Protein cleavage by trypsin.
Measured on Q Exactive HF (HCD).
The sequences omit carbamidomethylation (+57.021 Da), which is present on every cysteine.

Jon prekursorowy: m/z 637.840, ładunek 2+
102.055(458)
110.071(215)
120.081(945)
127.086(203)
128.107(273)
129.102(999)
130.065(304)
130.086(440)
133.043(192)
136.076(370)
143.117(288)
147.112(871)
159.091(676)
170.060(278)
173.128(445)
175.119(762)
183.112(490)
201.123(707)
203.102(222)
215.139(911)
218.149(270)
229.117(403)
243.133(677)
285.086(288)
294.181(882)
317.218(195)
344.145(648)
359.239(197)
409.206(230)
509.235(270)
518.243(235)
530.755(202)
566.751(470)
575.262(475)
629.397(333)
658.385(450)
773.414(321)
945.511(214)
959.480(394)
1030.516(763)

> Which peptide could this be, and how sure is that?
1. VTEGCVAQIVAK (prob. 99%)

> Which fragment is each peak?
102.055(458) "immonium E"
110.071(215) "?"
120.081(945) "?"
127.086(203) "?"
128.107(273) "?"
129.102(999) "y1-18"
130.065(304) "?"
130.086(440) "y1-17"
133.043(192) "immonium C(cam)"
136.076(370) "?"
143.117(288) "?"
147.112(871) "y1"
159.091(676) "?"
170.060(278) "?"
173.128(445) "a2"
175.119(762) "?"
183.112(490) "b2-18"
201.123(707) "b2"
203.102(222) "?"
215.139(911) "?"
218.149(270) "y2"
229.117(403) "?"
243.133(677) "?"
285.086(288) "?"
294.181(882) "?"
317.218(195) "y3"
344.145(648) "?"
359.239(197) "?"
409.206(230) "?"
509.235(270) "?"
518.243(235) "?"
530.755(202) "?"
566.751(470) "?"
575.262(475) "?"
629.397(333) "y6"
658.385(450) "?"
773.414(321) "?"
945.511(214) "y9"
959.480(394) "?"
1030.516(763) "?"